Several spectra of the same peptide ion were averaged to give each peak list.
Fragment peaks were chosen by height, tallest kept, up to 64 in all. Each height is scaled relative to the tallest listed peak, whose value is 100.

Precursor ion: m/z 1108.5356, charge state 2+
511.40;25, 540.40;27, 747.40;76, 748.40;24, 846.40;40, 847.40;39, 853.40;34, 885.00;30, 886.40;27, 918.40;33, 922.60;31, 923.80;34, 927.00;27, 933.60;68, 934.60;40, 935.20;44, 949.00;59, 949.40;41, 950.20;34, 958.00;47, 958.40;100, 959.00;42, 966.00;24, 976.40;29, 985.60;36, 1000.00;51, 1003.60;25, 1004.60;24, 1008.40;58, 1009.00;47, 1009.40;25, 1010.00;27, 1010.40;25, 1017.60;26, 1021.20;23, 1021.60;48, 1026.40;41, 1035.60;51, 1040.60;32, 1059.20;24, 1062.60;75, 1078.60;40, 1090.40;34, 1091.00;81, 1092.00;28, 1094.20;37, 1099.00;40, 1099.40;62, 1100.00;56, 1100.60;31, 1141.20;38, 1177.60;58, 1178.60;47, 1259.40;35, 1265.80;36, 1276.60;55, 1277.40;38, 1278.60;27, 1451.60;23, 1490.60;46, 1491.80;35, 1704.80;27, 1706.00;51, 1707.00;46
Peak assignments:
747.40	y6
1062.60	y9
933.60	y8
1099.40	precursor-18^2
1177.60	y10
1276.60	y11
1706.00	b16
1178.60	y10+i
958.00	y17^2
1707.00	b16+i
1490.60	y13
846.40	y7
934.60	y8+i
1277.40	y11+i
1265.80	b12-18
922.60	b9-18
1704.80	y15
927.00	b17^2
511.40	y4
748.40	y6+i
First choice: TVTPLTLDVVDESVHVM[Oxidation]DTE
ID confidence: near certain
Alternative assignments: none close
PTMs: oxidation on M17 | Monoisotopic mass: 2215.0566 Da | Matched intensity: 36% | Bonds covered: 11 of 19 | Residues the ladder does not order: T1-T3, P4-L5, T6-L7, D8-V9, H15-V16, D18-E20

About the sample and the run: The sample was prepared from Danio rerio. Fragmentation type: CID. Low-resolution MS/MS; allow 0.5 m/z on fragment masses.